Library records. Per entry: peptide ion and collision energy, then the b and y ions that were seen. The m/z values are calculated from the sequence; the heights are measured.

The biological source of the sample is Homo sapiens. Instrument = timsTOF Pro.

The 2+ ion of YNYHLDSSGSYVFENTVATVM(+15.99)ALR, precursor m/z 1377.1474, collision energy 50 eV
```
(359.240,620) "y3"
(506.276,662) "y4"
(578.236,725) "b4"
(691.320,284) "b5"
(706.392,568) "y6"
(777.429,347) "y7"
(806.347,263) "b6"
(893.379,105) "b7"
(1091.588,999) "y10"
```

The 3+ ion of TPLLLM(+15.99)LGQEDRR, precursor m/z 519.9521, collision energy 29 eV
```
(312.192,340) "b3"
(331.220,345) "y2"
(380.688,360) "y6++"
(425.276,438) "b4"
(437.230,309) "y7++"
(446.247,288) "y3"
(510.748,654) "y8++"
(538.360,335) "b5"
(567.290,834) "y9++"
(575.290,57) "y4"
(623.832,999) "y10++"
(680.374,808) "y11++"
(685.395,160) "b6"
(728.901,448) "y12++"
(760.370,278) "y6"
(873.454,129) "y7"
(983.559,118) "b9"
(1020.489,216) "y8"
(1227.629,155) "b11"
```

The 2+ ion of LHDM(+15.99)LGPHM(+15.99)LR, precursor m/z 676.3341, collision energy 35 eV
```
(251.150,477) "b2"
(366.177,168) "b3"
(435.238,264) "y3"
(513.213,303) "b4"
(572.297,155) "y4"
(626.297,651) "b5"
(669.350,342) "y5"
(683.318,432) "b6"
(726.372,999) "y6"
(839.456,277) "y7"
(917.430,174) "b8"
(986.491,251) "y8"
(1064.465,316) "b9"
(1101.518,380) "y9"
```

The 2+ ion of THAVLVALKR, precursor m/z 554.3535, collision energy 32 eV
```
(239.114,480) "b2"
(303.214,53) "y2"
(310.151,517) "b3"
(409.219,118) "b4"
(416.298,21) "y3"
(487.335,325) "y4"
(522.303,232) "b5"
(586.404,902) "y5"
(621.372,124) "b6"
(692.409,76) "b7"
(699.488,588) "y6"
(798.556,483) "y7"
(805.493,101) "b8"
(869.593,999) "y8"
(1006.652,105) "y9"
```

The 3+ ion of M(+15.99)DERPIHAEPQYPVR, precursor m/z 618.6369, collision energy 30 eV
```
(323.137,276) "b5++"
(331.685,207) "y5++"
(371.240,258) "y3"
(380.211,553) "y6++"
(448.208,631) "b7++"
(483.727,382) "b8++"
(534.303,368) "y4"
(548.213,97) "b4"
(548.248,516) "b9++"
(548.780,373) "y9++"
(596.774,516) "b10++"
(653.849,207) "y11++"
(660.804,359) "b11++"
(662.362,368) "y5"
(742.335,60) "b12++"
(758.350,497) "b6"
(759.415,999) "y6"
(853.934,313) "y14++"
(888.457,221) "y7"
(895.409,175) "b7"
(959.495,253) "y8"
(1095.489,51) "b9"
(1096.553,115) "y9"
```

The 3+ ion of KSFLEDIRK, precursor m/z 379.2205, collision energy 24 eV
```
(208.653,251) "y3++"
(303.214,77) "y2"
(363.203,226) "b3"
(387.229,508) "y6++"
(416.298,999) "y3"
(460.764,101) "y7++"
(476.287,292) "b4"
(531.325,397) "y4"
(660.367,289) "y5"
(773.452,508) "y6"
```

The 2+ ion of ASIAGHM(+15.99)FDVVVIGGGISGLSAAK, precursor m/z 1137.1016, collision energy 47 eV
```
(376.219,689) "y4"
(537.278,568) "b6"
(633.357,896) "y7"
(684.313,775) "b7"
(803.462,844) "y9"
(831.382,775) "b8"
(860.484,568) "y10"
(917.505,362) "y11"
(1030.589,534) "y12"
(1129.658,172) "y13"
(1144.546,655) "b11"
(1243.614,999) "b12"
(1327.794,500) "y15"
(1413.719,344) "b14"
(1640.846,362) "b17"
```

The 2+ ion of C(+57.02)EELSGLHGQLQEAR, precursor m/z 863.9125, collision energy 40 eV
```
(246.156,443) "y2"
(375.199,566) "y3"
(419.123,309) "b3"
(532.207,103) "b4"
(616.341,288) "y5"
(676.261,536) "b6"
(789.345,144) "b7"
(801.421,999) "y7"
(926.404,237) "b8"
(938.480,659) "y8"
(1108.586,113) "y10"
(1195.618,721) "y11"
(1481.669,391) "b13"
```

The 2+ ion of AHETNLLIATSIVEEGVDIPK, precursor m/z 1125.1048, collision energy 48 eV
```
(338.146,999) "b3"
(357.250,545) "y3"
(439.194,504) "b4"
(472.277,515) "y4"
(628.366,726) "y6"
(666.321,989) "b6"
(757.409,101) "y7"
(779.405,827) "b7"
(886.452,464) "y8"
(892.489,666) "b8"
(963.526,444) "b9"
(985.520,535) "y9"
(1064.573,343) "b10"
(1098.604,504) "y10"
(1286.684,515) "y12"
```

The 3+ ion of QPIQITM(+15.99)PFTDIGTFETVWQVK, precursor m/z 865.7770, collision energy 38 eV
```
(560.319,910) "y4"
(760.435,658) "y6"
(828.428,455) "b7"
(1072.550,341) "b9"
(1194.615,999) "y10"
```

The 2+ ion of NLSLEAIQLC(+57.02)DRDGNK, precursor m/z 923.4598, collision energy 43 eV
```
(228.134,433) "b2"
(261.156,124) "y2"
(315.166,297) "b3"
(318.177,337) "y3"
(428.250,233) "b4"
(557.293,221) "b5"
(589.305,265) "y5"
(628.330,999) "b6"
(704.332,349) "y6"
(741.414,341) "b7"
(864.363,193) "y7"
(869.473,261) "b8"
(977.447,393) "y8"
(982.557,180) "b9"
(1105.505,277) "y9"
(1218.590,100) "y10"
(1257.614,96) "b11"
(1418.669,48) "y12"
```